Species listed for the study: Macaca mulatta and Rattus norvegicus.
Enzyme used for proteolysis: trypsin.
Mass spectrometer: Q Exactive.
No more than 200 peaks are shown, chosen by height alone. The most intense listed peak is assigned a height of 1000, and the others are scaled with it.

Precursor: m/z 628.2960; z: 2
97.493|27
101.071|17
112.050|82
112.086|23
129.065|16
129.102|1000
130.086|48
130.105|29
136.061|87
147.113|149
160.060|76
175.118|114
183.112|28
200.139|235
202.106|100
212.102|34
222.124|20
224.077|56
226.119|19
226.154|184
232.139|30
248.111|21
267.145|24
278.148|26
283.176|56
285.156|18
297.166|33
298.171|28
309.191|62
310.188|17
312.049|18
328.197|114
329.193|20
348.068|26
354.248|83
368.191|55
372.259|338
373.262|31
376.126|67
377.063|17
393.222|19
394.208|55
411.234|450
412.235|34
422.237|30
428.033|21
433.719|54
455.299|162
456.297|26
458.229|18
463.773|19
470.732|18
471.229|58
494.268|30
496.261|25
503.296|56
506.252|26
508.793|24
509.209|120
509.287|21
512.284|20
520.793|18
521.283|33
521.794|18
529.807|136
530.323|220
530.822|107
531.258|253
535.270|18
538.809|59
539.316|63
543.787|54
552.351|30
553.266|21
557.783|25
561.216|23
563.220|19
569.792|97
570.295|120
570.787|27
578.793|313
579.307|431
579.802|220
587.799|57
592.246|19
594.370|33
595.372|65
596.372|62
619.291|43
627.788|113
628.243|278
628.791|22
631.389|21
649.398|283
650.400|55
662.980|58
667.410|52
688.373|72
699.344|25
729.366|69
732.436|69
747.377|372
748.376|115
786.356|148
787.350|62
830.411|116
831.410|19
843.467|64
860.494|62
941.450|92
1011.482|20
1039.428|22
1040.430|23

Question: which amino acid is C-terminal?
Residue: lysine (K).

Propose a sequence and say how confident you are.
AKQT[Phospho]PPT[Phospho]PKK
Conf.: 0.99

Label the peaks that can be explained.
147.113 y1 +K
372.259 y3 +PK
747.377 y6 +PPT[Phospho]
200.139 b2 +AK
328.197 b3 +Q
509.209 b4 +T[Phospho]
129.102 y1-H2O
130.086 y1-NH3
354.248 y3-H2O
455.299 y4-H3PO4
552.351 y5-H3PO4
649.398 y6-H3PO4
729.366 y6-H2O
830.411 y7-H3PO4
1039.428 y8-NH3
543.787 y9-H3PO4++
183.112 b2-NH3
310.188 b3-H2O
411.234 b4-H3PO4
786.356 b7-H3PO4
506.252 b9-H3PO4++
579.307 precursor-H3PO4++
619.291 precursor-H2O++
376.126 int T[Phospho]PP
101.071 imm(Q)
130.105 y1-H2O isotope
373.262 y3 isotope
412.235 b4-H3PO4 isotope
650.400 y6-H3PO4 isotope
748.376 y6 isotope
831.410 y7-H3PO4 isotope
1040.430 y8-NH3 isotope

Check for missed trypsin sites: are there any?
2 left uncut: after K2 and K9.